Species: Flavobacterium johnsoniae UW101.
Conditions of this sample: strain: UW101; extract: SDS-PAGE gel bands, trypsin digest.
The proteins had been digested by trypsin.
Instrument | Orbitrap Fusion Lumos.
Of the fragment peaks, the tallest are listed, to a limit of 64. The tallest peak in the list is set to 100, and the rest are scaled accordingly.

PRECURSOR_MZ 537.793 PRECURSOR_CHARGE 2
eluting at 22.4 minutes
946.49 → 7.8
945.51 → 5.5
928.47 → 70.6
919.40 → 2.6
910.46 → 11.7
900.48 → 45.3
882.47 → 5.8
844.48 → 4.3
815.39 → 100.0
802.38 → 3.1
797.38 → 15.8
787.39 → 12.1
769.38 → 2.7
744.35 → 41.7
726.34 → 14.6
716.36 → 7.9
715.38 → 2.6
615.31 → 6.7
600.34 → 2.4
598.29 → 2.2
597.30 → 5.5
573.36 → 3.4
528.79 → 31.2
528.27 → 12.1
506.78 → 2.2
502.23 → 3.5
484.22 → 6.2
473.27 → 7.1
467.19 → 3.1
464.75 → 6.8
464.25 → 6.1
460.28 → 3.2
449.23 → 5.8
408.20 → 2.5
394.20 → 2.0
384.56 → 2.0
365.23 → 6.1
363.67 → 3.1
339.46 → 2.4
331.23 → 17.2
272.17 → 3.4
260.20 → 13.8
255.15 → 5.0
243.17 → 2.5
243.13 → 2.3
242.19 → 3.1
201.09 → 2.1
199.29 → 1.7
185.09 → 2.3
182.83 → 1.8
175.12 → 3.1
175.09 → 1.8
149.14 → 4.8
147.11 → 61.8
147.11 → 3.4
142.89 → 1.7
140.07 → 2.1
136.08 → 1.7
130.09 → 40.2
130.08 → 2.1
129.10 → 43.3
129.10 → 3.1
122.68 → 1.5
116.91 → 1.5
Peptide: ETDRLEALK
ID confidence: very strong
Calculated monoisotopic mass: 1073.5717 Da; Share of listed intensity explained: 83%; Backbone bonds with an ion: 8 of 8; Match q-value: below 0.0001; Protein match: 3-phosphoshikimate 1-carboxyvinyltransferase (aroA, A5FMM6); Species: Flavobacterium johnsoniae; Precursor neutral mass: 1073.571 Da; Stretches of unproven order: none
Annotated peaks: y1-18 129.10 | y1-17 130.09 | y1 147.11 | internal EA 201.09 | y2-18 242.19 | internal LE 243.13 | y2-17 243.17 | y2 260.20 | y3 331.23 | b6-18(2+) 363.67 | y6(2+) 365.23 | b7(2+) 408.20 | y4 460.28 | y8(2+) 473.27 | b4-18 484.22 | b4 502.23 | prec-18(2+) 528.79 | y5 573.36 | b5-18 597.30 | b5 615.31 | a6 716.36 | b6-18 726.34 | b6 744.35 | a7 787.39 | b7-18 797.38 | b7 815.39 | y7 844.48 | a8 900.48 | b8-18 910.46 | b8 928.47